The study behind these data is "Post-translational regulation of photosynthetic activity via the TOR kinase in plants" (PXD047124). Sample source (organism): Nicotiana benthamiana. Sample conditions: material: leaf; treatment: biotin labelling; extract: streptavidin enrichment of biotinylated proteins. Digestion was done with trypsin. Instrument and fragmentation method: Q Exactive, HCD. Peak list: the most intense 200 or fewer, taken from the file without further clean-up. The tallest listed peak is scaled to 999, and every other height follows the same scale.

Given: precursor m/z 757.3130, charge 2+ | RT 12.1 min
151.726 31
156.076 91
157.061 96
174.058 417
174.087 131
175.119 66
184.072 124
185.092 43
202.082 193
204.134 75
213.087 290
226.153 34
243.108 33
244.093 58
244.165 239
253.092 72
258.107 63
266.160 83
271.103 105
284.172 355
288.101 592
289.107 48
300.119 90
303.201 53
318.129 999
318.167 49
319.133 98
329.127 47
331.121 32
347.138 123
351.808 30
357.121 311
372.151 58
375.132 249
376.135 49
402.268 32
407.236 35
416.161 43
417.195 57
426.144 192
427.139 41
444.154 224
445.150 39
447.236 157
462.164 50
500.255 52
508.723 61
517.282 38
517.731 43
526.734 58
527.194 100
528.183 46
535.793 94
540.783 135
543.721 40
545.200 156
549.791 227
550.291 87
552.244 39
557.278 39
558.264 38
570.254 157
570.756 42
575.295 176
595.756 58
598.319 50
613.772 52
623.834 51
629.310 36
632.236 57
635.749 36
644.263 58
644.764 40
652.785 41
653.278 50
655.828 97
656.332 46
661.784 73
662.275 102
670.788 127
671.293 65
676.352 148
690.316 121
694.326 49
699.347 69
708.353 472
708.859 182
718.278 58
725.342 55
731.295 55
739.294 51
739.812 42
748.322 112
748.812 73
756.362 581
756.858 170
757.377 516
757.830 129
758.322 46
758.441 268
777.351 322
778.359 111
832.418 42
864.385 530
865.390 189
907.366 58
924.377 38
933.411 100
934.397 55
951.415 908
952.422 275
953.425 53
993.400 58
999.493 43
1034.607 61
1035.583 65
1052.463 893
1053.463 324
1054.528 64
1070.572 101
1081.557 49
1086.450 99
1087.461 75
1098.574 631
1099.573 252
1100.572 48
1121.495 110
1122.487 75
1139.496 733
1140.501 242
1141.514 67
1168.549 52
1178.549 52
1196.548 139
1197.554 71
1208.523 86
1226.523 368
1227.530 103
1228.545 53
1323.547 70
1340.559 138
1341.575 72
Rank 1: (ac)-MNSSTSSSDQYHK (99%)
PTMs: acetylation on the N-terminus
Chemical formula: C60H92N18O26S
Precursor mass error: -2.4 ppm
Share of listed intensity explained: 50%
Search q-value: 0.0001
Protein: Protein PLANT CADMIUM RESISTANCE 2-like (LOC104214804, A0A1U7VKF1)
Neutral mass: 1512.611 Da
Fragment assignments:
y2 284.17
y3 447.24
y4 575.30
y5 690.32
y6 777.35
y7 864.39
y8 951.42
y9 1052.46
y9^2 526.73
y10 1139.50
y10^2 570.25
y11 1226.52
y11^2 613.77
y12 1340.56
y12^2 670.79
b1 174.06
b2 288.10
b3 375.13
b4 462.16
y2-H2O 266.16
y4-NH3 558.26
y8-H2O 933.41
y8-NH3 934.40
y9-H2O^2 517.73
y10-H2O 1121.50
y11-H2O 1208.52
y12-NH3 1323.55
y12-H2O^2 661.78
y12-NH3^2 662.28
b3-H2O 357.12
b4-H2O 444.15
b5-H2O 545.20
b6-H2O 632.24
a3 347.14
internal NS-CO 174.09
internal NS-H2O 184.07
internal NS 202.08
internal DQ 244.09
b2 isotope 289.11
b3 isotope 376.14
y10^2 isotope 570.76
y12^2 isotope 671.29
y6 isotope 778.36
y7 isotope 865.39
y8 isotope 952.42
y8 2nd isotope 953.43
y9 isotope 1053.46
y10 isotope 1140.50
y11 isotope 1227.53